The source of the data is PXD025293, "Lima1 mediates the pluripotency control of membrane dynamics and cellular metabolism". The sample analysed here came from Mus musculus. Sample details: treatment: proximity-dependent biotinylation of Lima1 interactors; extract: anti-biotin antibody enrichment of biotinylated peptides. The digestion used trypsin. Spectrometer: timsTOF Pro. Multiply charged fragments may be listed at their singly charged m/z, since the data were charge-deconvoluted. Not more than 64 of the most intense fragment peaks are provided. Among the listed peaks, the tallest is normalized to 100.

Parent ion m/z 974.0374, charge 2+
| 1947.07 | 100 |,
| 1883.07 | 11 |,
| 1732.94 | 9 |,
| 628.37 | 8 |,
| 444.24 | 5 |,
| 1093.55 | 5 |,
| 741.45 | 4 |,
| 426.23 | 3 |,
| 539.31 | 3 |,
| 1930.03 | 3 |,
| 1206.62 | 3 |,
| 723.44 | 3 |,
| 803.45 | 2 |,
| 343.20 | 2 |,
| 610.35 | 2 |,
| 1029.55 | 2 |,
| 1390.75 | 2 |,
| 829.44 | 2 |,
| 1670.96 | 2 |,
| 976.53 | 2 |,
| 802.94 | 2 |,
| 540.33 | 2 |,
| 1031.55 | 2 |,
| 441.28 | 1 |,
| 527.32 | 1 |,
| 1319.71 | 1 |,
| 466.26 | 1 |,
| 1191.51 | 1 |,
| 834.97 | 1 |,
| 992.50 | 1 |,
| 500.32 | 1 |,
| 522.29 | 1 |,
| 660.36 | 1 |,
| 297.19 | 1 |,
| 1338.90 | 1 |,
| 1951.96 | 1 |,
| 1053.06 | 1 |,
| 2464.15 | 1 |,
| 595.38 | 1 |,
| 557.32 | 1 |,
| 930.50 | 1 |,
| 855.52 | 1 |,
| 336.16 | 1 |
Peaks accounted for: 343.20: b3; 426.23: b4-H2O; 444.24: b4; 539.31: b5-H2O; 557.32: b5; 610.35: b6-H2O; 628.37: b6; 660.36: y10++; 723.44: b7-H2O; 741.45: b7; 802.94: y13++; 829.44: y6; 992.50: y7; 1029.55: y8-CH4SO; 1093.55: y8; 1206.62: y9; 1319.71: y10; 1390.75: y11; 1732.94: y14; 1947.07: precursor
Candidates, best first:
- TIQTIALITYLM[Oxidation]EHKR (confident)
Elemental formula: C87H147N23O25S; Calculated mass: 1946.0659 Da; Bond coverage: 9 of 15; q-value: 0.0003